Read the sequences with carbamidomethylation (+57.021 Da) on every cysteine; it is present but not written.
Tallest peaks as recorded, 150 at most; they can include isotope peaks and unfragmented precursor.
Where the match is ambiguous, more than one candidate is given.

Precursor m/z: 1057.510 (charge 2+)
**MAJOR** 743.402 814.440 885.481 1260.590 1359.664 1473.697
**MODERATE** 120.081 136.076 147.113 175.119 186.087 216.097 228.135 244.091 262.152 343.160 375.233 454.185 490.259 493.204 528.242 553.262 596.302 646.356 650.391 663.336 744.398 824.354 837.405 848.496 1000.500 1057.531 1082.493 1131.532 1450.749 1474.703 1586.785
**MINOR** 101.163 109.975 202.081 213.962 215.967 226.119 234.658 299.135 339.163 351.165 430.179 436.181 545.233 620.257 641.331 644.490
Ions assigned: 175.119 (y1 +R); 262.152 (y2 +S); 375.233 (y3 +L); 490.259 (y4 +D); 646.356 (y6 +GV); 743.402 (y7 +P); 814.440 (y8 +A); 885.481 (y9 +A); 1000.500 (y10 +D); 1131.532 (y11 +M); 1260.590 (y12 +E); 1359.664 (y13 +V); 1473.697 (y14 +N); 1586.785 (y15 +I); 186.087 (b2 +GQ); 528.242 (b6); 641.331 (b7 +I); 837.405 (b9-17); 226.119 (int(APG)); 228.135 (int(QV)); 244.091 (int(GGE)); 343.160 (int(NVE)); 1474.703 (y14 isotope)
Interpretation: GQVGGEINVEMDAAPGVDLSR
Confidence: high, 99%
Competing matches: none found
Formula: C87H144N26O33S
Explained intensity: 74%
Bonds covered: 15 of 20
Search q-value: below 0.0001
Protein: Keratin, type I cytoskeletal 17 (KRT17, Q04695)
Taxon: Homo sapiens
Measured neutral mass: 2113.005 Da

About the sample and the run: Species of origin: Homo sapiens. Frozen tumor tissue digested with trypsin; label-free nanoLC-MS/MS on Ultimate 3000 RSLC with EASY-Spray C18 50 cm column coupled to Q Exactive Plus, data-dependent top-15 HCD acquisition. Sample details: material: tumor tissue; clinical group: adamantinomatous craniopharyngioma. The proteins underwent trypsin digestion. Fragmentation: HCD; instrument: Q Exactive Plus.